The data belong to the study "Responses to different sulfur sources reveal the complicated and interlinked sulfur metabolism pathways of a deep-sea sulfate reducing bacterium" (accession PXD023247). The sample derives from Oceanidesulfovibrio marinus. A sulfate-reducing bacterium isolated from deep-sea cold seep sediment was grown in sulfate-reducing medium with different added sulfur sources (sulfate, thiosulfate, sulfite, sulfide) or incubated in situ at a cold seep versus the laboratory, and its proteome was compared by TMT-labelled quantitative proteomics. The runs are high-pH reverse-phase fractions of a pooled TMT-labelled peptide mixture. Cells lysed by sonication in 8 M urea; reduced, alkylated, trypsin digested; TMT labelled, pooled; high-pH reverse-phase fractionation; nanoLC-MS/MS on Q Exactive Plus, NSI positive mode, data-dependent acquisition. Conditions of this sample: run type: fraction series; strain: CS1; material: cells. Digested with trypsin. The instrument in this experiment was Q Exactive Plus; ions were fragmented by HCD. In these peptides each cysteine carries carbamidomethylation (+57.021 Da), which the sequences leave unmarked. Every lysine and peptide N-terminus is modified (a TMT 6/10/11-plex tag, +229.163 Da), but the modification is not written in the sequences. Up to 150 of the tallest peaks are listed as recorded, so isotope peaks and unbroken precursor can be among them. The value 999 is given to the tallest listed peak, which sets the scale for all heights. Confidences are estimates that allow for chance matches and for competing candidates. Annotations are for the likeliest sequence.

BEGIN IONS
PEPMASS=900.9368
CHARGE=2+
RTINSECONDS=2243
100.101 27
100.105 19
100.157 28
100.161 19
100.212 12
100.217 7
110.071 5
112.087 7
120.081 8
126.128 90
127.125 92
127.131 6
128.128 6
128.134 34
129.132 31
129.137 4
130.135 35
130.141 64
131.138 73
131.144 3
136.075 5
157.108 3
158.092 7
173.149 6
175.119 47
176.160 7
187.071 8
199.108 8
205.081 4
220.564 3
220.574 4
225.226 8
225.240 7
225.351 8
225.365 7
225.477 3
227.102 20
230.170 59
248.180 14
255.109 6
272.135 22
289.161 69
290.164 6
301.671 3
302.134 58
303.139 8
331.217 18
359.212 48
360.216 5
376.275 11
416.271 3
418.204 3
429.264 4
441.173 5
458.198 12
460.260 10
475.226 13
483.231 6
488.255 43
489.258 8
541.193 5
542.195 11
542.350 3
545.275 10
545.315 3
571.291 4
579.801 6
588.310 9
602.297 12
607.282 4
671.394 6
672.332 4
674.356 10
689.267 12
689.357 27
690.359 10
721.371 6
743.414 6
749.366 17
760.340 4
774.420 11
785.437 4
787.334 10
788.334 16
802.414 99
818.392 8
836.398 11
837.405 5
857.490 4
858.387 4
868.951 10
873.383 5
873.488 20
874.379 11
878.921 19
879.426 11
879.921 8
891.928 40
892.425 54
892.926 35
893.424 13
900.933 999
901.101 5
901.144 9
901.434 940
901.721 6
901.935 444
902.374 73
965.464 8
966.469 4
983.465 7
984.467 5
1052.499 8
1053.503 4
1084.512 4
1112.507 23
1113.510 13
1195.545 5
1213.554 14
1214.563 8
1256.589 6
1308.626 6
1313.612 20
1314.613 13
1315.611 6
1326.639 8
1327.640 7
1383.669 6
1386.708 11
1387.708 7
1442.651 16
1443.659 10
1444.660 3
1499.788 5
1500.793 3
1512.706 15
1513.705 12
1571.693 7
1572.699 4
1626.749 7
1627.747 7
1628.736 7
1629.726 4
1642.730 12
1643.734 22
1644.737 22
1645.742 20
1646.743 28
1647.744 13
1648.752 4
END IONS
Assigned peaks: imm(R-NH3) = 112.09, imm(F) = 120.08, reporter ion = 126.13, reporter ion = 127.13, reporter ion = 127.13, reporter ion = 128.13, reporter ion = 128.13, reporter ion = 129.13, reporter ion = 129.14, reporter ion = 130.14, reporter ion = 130.14, reporter ion = 131.14, reporter ion = 131.14, y1-H2O = 157.11, y1-NH3 = 158.09, y1 = 175.12, internal EG = 187.07, intact tag = 230.17, y2-NH3 = 272.14, y2 = 289.16, y2 13C = 290.16, a1 = 331.22, b1 = 359.21, b1 13C = 360.22, y3 = 418.20, y4-NH3 = 458.20, a2 = 460.26, y4 = 475.23, b2 = 488.26, b2 13C = 489.26, b3 = 545.28, y5 = 588.31, b4 = 602.30, y6-NH3 = 672.33, y6 = 689.36, y6 13C = 690.36, a5 = 721.37, b5 = 749.37, y7 = 818.39, b6 = 836.40, b6 13C = 837.41, parent-H2O(2+) = 891.93, parent-NH3(2+) = 892.43, parent-NH3(2+) 13C = 892.93, parent-NH3(2+) 13C2 = 893.42, parent(2+) = 900.93, parent(2+) 13C = 901.43, parent(2+) 13C2 = 901.94, y8 = 965.46, y8 13C = 966.47, b7 = 983.47, b7 13C = 984.47, y9 = 1052.50, y9 13C = 1053.50, a8 = 1084.51, b8 = 1112.51, b8 13C = 1113.51, b9-H2O = 1195.55, b9 = 1213.55, b9 13C = 1214.56, y11 = 1256.59, b10-H2O = 1308.63, y12 = 1313.61, y12 13C = 1314.61, y12 13C2 = 1315.61, b10 = 1326.64, b10 13C = 1327.64, b11 = 1383.67, y13 = 1442.65, y13 13C = 1443.66, y13 13C2 = 1444.66, b12 = 1512.71, b12 13C = 1513.71, b13 = 1626.75, b13 13C = 1627.75
Leading candidate: EEGGFSFETLGENR (99%)
Modifications: only the fixed ones
Molecular formula: C75[13C]4H118N19[15N]O28
Error: +3.4 ppm
Intensity explained: 81%
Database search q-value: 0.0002
Source protein: Type I-E CRISPR-associated endoribonuclease Cas2 (E8L03_03355, A0ABX6NDZ6)
Location: 62-75
Neutral mass: 1799.859 Da